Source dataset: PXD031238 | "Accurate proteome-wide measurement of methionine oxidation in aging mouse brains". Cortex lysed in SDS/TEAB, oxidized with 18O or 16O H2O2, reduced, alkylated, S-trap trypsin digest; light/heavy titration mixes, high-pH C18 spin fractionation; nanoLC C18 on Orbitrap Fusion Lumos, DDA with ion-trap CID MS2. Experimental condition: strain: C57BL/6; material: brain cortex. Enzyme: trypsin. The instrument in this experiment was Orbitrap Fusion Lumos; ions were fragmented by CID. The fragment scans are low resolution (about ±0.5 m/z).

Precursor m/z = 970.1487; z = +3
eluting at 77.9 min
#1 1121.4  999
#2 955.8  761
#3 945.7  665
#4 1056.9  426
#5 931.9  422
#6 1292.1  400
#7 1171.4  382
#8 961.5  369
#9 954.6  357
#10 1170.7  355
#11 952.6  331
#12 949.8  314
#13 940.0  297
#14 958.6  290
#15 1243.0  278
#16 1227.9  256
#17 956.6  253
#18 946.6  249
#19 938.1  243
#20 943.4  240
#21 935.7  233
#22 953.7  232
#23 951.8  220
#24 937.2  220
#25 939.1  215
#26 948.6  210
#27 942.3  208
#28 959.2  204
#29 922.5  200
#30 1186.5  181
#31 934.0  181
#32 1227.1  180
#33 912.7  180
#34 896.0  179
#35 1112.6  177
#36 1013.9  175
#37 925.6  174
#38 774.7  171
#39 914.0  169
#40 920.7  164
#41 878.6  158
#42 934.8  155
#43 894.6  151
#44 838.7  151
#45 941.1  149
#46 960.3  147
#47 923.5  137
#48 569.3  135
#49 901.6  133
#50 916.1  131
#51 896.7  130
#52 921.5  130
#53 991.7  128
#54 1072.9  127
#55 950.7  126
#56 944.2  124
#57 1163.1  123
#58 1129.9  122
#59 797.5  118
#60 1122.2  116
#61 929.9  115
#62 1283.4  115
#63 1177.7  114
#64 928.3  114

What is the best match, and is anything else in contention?
YYELVESYADQRPESSLLNLISYR
Confidence: almost certain
Alternative assignments: none

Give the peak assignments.
m/z 1121.4: y19++
m/z 1056.9: y18++
m/z 931.9: y16++
m/z 1292.1: y22++
m/z 1170.7: y20++
m/z 1227.1: y21++
m/z 896.0: y15++
m/z 774.7: y13++
m/z 878.6: y7
m/z 838.7: y14++
m/z 569.3: b4
m/z 916.1: b15++ or y23+++
m/z 991.7: y8
m/z 797.5: b6

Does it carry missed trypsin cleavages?
Missed cleavages: none.